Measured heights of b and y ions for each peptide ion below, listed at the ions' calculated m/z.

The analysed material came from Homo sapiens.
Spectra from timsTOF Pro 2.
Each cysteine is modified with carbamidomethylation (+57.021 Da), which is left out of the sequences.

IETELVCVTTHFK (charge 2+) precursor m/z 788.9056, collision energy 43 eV
- 243.134; 347 "b2"
- 344.182; 192 "b3"
- 431.240; 225 "y3"
- 473.224; 999 "b4"
- 532.288; 467 "y4"
- 586.308; 271 "b5"
- 633.336; 434 "y5"
- 685.377; 60 "b6"
- 732.404; 278 "y6"
- 892.435; 848 "y7"
- 991.503; 565 "y8"
- 1104.587; 182 "y9"
- 1233.630; 160 "y10"
- 1334.677; 201 "y11"
- 1463.720; 278 "y12"

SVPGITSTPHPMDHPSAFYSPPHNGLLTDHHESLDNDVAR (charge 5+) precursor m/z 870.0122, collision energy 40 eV
- 345.224; 566 "y3"
- 574.294; 426 "y5"
- 578.273; 999 "y10^2"
- 646.803; 845 "y11^2"
- 689.321; 242 "y6"
- 743.393; 147 "b8"
- 802.405; 632 "y7"
- 867.924; 977 "y15^2"
- 889.437; 742 "y8"
- 953.456; 889 "y17^2"
- 1018.480; 95 "y9"
- 1119.038; 742 "y20^2"
- 1244.086; 536 "y22^2"
- 1278.092; 793 "b24^2"
- 1513.711; 558 "y27^2"

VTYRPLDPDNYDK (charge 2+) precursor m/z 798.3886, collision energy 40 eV
- 425.203; 445 "y3"
- 520.288; 126 "b4"
- 730.425; 714 "b6"
- 751.326; 593 "y6"
- 845.452; 335 "b7"
- 866.353; 873 "y7"
- 979.437; 302 "y8"
- 1057.531; 999 "b9"
- 1171.574; 181 "b10"
- 1334.638; 412 "b11"

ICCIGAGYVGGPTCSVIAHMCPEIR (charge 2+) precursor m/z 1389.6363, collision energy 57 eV
- 434.153; 235 "b3"
- 674.329; 823 "y5"
- 805.370; 999 "y6"
- 942.428; 911 "y7"
- 1013.466; 362 "y8"
- 1670.781; 617 "y14"

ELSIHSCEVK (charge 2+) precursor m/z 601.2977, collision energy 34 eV
- 330.166; 594 "b3"
- 535.254; 611 "y4"
- 580.309; 519 "b5"
- 622.286; 999 "y5"
- 759.345; 588 "y6"
- 827.372; 314 "b7"
- 872.429; 280 "y7"
- 956.414; 268 "b8"
- 959.461; 348 "y8"

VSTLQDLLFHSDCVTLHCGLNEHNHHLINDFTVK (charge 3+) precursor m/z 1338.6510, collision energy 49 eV
- 723.367; 999 "y6"
- 757.409; 651 "b7"
- 949.535; 195 "y8"
- 1086.594; 661 "y9"
- 1223.653; 415 "y10"

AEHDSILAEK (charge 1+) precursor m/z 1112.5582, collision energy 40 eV
- 338.146; 729 "b3"
- 540.205; 672 "b5"
- 653.289; 999 "b6"
- 660.393; 482 "y6"
- 766.373; 350 "b7"
- 837.410; 924 "b8"
- 966.453; 505 "b9"

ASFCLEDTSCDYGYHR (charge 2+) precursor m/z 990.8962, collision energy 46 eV
- 466.175; 510 "b4"
- 475.241; 734 "y3"
- 532.263; 601 "y4"
- 579.260; 901 "b5"
- 695.326; 929 "y5"
- 810.353; 726 "y6"
- 924.377; 335 "b8"
- 970.384; 454 "y7"
- 1057.416; 999 "y8"
- 1158.463; 363 "y9"
- 1273.490; 566 "y10"
- 1402.533; 538 "y11"
- 1515.617; 314 "y12"

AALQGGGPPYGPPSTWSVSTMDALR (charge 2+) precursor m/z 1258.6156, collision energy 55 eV
- 474.267; 999 "y4"
- 605.308; 495 "y5"
- 793.387; 674 "y7"
- 912.457; 536 "b10"
- 969.479; 406 "b11"

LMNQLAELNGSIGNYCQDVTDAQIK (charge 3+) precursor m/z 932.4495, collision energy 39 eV
- 589.280; 933 "y10^2"
- 600.317; 525 "b5"
- 670.811; 992 "y11^2"
- 671.354; 700 "b6"
- 675.367; 962 "y6"
- 727.833; 999 "y12^2"
- 800.397; 438 "b7"
- 889.463; 532 "y8"
- 913.481; 481 "b8"
- 998.476; 773 "y18^2"
- 1017.521; 510 "y9"
- 1027.524; 284 "b9"
- 1084.546; 685 "b10"
- 1341.629; 277 "y24^2"

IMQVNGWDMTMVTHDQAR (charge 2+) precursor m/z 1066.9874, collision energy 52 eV
- 373.190; 920 "b3"
- 374.215; 623 "y3"
- 472.259; 628 "b4"
- 489.242; 999 "y4"
- 586.302; 272 "b5"
- 626.300; 430 "y5"
- 643.323; 485 "b6"
- 727.348; 910 "y6"
- 826.417; 435 "y7"
- 829.403; 336 "b7"
- 944.429; 450 "b8"
- 957.457; 801 "y8"
- 1058.505; 702 "y9"
- 1075.470; 406 "b9"
- 1176.518; 391 "b10"
- 1189.545; 564 "y10"
- 1304.572; 400 "y11"
- 1490.651; 386 "y12"
- 1547.673; 252 "y13"